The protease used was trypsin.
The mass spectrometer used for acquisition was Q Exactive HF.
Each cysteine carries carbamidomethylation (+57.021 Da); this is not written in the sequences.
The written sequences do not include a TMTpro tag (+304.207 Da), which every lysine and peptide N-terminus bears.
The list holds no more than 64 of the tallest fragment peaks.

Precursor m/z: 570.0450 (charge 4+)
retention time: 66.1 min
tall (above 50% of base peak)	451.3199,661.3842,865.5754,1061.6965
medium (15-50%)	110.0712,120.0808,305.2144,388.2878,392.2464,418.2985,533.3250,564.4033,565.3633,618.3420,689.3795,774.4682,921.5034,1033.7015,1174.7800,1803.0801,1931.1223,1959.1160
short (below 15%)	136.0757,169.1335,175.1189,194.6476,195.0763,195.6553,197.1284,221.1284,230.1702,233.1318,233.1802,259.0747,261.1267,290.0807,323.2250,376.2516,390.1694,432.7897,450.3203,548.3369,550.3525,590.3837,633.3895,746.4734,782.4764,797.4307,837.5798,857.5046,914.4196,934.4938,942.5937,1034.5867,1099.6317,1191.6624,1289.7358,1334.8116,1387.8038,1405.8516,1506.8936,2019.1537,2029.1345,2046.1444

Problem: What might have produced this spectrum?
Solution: IDQLM(ox)IEM(ox)DGTENK
Match probability: 99%
Other candidates: none

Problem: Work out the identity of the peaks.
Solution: 451.3199 y1; 661.3842 b3; 774.4682 b4; 533.3250 b2; 305.2144 tag ion; 565.3633 y2; 921.5034 b5; 418.2985 b1; 857.5046 b5-CH4SO; 548.3369 y2-NH3; 633.3895 a3; 1034.5867 b6; 390.1694 internal M(ox)IE; 746.4734 a4; 1099.6317 b7-CH4SO

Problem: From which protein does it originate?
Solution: Alpha-enolase (Eno1, P04764), residues 90 to 103 (other genes whose proteins hold it: 4).

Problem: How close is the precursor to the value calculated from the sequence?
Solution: A theoretical m/z of 570.0454 puts the error at -0.7 ppm.